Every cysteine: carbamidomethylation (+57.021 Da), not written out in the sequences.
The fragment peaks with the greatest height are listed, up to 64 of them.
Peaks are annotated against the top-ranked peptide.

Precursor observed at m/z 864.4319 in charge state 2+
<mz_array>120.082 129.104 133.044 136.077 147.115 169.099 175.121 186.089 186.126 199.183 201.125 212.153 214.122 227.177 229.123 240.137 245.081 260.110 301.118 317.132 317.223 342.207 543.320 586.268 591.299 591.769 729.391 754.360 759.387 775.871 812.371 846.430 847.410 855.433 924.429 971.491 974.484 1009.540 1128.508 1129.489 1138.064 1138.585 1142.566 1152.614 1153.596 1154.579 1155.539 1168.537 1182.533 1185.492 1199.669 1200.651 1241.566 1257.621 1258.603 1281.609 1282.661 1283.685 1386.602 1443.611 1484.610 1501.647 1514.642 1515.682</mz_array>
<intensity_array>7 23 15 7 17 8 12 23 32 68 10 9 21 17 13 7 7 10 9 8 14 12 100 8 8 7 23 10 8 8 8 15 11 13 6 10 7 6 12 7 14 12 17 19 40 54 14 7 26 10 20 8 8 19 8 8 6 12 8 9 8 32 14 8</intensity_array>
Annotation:
m/z 147.115: y1
m/z 317.223: y3
m/z 543.320: y5
m/z 729.391: y6
m/z 971.491: y8
m/z 1142.566: y10
m/z 1386.602: y12
m/z 1501.647: y13
m/z 227.177: b2
m/z 342.207: b3
m/z 586.268: b5
m/z 129.104: y1-H2O
m/z 1484.610: y13-NH3
m/z 199.183: a2
Proposed sequence: LIDEDGNNQWPEGLK, 99%
Bonds covered: 8 of 14
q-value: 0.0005
Taxon: Homo sapiens
Order not shown by the fragments: E4-D5, G6-N7, N8-Q9, P11-E12, G13-L14

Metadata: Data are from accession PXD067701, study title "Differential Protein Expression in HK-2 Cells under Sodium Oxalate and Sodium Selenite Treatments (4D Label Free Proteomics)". Material from Homo sapiens was analysed. Human proximal tubular HK-2 cells were exposed to sodium oxalate (with sodium selenite also studied) to investigate oxalate-induced injury and ferroptosis by label-free proteomics. These runs hold untreated HK-2 cells and sodium oxalate-treated cells, three replicates each. Sample conditions: strain: HK-2; material: cells. The digest was prepared with trypsin. Instrument and fragmentation method: Q Exactive, HCD.